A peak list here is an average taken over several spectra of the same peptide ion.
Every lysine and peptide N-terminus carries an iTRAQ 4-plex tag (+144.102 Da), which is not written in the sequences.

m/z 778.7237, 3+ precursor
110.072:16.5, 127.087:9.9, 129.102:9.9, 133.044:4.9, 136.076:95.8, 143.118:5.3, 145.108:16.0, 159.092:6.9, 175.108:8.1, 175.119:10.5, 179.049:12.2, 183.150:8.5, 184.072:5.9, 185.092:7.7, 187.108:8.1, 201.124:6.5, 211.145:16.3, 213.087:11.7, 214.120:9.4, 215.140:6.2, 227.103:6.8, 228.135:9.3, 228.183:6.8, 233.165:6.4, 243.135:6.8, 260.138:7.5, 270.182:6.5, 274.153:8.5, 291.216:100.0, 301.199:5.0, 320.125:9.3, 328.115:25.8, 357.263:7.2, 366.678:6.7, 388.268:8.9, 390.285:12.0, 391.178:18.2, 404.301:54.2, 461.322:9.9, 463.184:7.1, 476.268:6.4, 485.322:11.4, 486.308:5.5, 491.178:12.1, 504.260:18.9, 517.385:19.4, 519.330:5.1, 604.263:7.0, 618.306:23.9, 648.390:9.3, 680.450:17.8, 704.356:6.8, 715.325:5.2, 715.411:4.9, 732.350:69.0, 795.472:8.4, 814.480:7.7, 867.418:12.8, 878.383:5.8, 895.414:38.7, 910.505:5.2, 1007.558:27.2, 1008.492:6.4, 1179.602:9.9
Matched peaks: 291.216 is y1 +K, 404.301 is y2 +I, 517.385 is y3 +I, 680.450 is y4 +Y, 795.472 is y5 +D, 910.505 is y6 +D, 1007.558 is y7 +P, 1179.602 is y9 +GD, 260.138 is b1 +D, 391.178 is b2 +M, 504.260 is b3 +I, 618.306 is b4 +N, 732.350 is b5 +N, 895.414 is b6 +Y, 1008.492 is b7 +I, 715.325 is b5-NH3, 878.383 is b6-NH3, 476.268 is a3, 704.356 is a5, 867.418 is a6, 185.092 is internal DP-CO, 213.087 is internal DP, 228.135 is internal IN, 320.125 is internal FGD, 328.115 is internal DPD, 491.178 is internal PDDY, 604.263 is internal PDDYI, 136.076 is imm Y, 145.108 is intact tag
Peptide: DMINNYIFGDPDDYIIK (firm, 99%)
Mods: only the fixed ones; Chemical formula: C101[13C]6H160N22[15N]2O32S; Calculated mass: 2333.1493 Da; Matched intensity: 70%; Bonds covered: 15 of 16; Residues whose order the peaks leave open: G9-D10

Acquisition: The sample was sourced from Plasmodium falciparum. Fragmentation = HCD.